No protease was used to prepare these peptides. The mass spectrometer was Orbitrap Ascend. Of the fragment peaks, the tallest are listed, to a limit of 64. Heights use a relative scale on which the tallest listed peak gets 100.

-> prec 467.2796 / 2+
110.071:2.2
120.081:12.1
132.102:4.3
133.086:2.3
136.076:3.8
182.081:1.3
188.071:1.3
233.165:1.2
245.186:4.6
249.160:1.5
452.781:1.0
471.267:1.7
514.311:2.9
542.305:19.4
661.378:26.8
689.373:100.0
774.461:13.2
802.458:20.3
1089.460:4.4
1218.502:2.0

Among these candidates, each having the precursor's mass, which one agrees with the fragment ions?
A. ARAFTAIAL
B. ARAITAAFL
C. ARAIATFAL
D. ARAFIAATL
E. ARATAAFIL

ARATAAFIL, option E. Matches among the b and y ions: 2 for A, 2 for B, 2 for C, 2 for D and 6 for E.

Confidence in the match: almost certain, 99%
Fragment matches:
| m/z | ion |
|---|---|
| 120.081 | imm F |
| 132.102 | y1 |
| 245.186 | y2 |
| 471.267 | b5 |
| 514.311 | a6 |
| 542.305 | b6 |
| 661.378 | a7 |
| 689.373 | b7 |
| 774.461 | a8 |
| 802.458 | b8 |